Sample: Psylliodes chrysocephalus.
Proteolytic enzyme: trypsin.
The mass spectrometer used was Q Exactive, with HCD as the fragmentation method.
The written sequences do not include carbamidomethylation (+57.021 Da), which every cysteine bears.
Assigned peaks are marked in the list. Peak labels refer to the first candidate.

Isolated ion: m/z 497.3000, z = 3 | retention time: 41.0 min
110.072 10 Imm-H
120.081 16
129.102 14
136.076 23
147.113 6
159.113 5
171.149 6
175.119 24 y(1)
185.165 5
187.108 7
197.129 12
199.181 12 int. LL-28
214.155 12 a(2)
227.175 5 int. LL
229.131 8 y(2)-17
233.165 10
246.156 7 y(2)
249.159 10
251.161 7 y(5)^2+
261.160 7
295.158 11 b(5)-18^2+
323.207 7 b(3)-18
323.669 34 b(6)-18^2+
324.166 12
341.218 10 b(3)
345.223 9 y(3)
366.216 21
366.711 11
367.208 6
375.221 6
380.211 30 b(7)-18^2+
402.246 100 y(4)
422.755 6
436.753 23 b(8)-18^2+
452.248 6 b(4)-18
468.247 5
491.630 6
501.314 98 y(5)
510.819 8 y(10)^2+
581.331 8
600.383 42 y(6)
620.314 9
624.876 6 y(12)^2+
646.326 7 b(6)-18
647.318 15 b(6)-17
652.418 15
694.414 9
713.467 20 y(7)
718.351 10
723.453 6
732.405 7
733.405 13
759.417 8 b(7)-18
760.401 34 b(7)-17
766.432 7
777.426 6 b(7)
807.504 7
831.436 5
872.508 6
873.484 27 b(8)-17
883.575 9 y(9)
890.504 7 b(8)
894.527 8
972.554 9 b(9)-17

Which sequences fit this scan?
1. QLVEHGLLVVGVAR, 0.99

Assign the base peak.
That's y(4) at m/z 402.246, in other words the last 4 residues (GVAR), charge 1+.